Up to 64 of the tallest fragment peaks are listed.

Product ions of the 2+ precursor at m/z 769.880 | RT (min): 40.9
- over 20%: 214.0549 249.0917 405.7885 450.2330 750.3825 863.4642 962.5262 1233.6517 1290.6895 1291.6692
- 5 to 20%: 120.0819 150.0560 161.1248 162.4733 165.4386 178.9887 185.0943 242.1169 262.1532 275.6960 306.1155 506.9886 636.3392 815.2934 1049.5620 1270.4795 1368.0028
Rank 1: TM[+15.9949]GPSSVINSVSTSR
ID confidence: high, 90%
Formula: C61H107N19O25S | Explained intensity: 69% | Protein: Transcription factor AP-4 (TFAP4, Q01664) | Protein positions: 252-266 | Taxon: Homo sapiens | Precursor neutral mass: 1537.745 Da
Annotated peaks: b2-CH4SO 185.0943; b3-CH4SO 242.1169; b2 249.0917; y2 262.1532; b3 306.1155; y4 450.2330; y6 636.3392; y7 750.3825; y8 863.4642; y9 962.5262; y10 1049.5620; y12 1233.6517; y13 1290.6895

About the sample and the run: The sample comes from Homo sapiens. The spectra were recorded with HCD fragmentation.